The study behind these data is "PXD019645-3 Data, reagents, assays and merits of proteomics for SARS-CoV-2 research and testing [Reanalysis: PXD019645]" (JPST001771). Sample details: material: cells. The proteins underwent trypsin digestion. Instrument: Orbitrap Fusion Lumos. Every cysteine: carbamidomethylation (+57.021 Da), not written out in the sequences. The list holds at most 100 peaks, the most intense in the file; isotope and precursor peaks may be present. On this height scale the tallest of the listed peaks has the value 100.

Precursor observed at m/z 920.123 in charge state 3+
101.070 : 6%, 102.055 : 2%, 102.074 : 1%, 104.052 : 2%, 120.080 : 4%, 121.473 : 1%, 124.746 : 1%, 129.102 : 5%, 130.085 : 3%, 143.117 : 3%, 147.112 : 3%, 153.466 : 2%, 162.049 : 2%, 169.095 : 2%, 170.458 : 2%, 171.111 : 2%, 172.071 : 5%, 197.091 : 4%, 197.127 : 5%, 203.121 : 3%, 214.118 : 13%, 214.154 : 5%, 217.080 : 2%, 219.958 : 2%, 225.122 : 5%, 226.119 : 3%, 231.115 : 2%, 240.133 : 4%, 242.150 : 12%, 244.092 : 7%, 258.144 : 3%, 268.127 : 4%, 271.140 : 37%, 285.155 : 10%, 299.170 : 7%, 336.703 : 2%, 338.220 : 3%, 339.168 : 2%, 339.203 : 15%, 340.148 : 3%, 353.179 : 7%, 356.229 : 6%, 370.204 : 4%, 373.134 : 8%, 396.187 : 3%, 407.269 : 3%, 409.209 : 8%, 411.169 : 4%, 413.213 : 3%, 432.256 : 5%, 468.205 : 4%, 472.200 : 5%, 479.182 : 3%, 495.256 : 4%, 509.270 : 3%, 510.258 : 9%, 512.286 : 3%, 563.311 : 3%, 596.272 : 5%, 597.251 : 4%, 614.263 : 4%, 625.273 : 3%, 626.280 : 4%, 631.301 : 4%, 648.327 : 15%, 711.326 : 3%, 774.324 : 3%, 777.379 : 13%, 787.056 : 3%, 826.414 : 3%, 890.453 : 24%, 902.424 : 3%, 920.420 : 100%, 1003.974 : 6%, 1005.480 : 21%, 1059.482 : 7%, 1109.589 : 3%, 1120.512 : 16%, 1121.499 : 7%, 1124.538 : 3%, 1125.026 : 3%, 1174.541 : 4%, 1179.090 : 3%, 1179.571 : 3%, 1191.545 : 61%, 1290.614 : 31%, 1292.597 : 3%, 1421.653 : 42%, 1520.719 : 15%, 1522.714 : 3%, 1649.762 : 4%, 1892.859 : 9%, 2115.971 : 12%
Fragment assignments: 147.112 -> y1 +K | 432.256 -> y3 +RE | 648.327 -> y5 +SE | 777.379 -> y6 +E | 890.453 -> y7 +L | 1005.480 -> y8 +D | 1120.512 -> y9 +D | 1191.545 -> y10 +A | 596.272 -> y10^2 | 1290.614 -> y11 +V | 1421.653 -> y12 +M | 711.326 -> y12^2 | 1520.719 -> y13 +V | 1649.762 -> y14 +E | 1892.859 -> y16 +NE | 214.118 -> b2 +VN | 271.140 -> b3 +G | 512.286 -> b5 +LQ | 1109.589 -> b10 | 129.102 -> y1-18 | 130.085 -> y1-17 | 258.144 -> y2-18 | 631.301 -> y5-17 | 2115.971 -> y18-18 | 197.091 -> b2-17 | 495.256 -> b5-17 | 143.117 -> internal GL-28 | 171.111 -> internal GL | 172.071 -> internal NG | 203.121 -> internal VM-28 | 214.154 -> internal LQ-28 | 217.080 -> internal ES | 231.115 -> internal VM | 242.150 -> internal LQ | 244.092 -> internal NE | 285.155 -> internal NGL | 299.170 -> internal GLQ | 370.204 -> internal QLQ | 373.134 -> internal NEE | 413.213 -> internal NGLQ | 472.200 -> internal NEEV | 101.070 -> immonium Q | 102.055 -> immonium E | 104.052 -> immonium M | 102.074 -> immonium Q+i
Leading candidate: VNGLQLQLNEEVMVADDLESEREK 0.99
Modified residues: none
Elemental formula: C115H192N32O44S
Bond coverage: 16 of 23
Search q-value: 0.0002
Observed mass: 2757.347 Da
Order not shown by the fragments: V1-N2, L4-Q5, L6-L8, N9-E10, S20-E21, R22-E23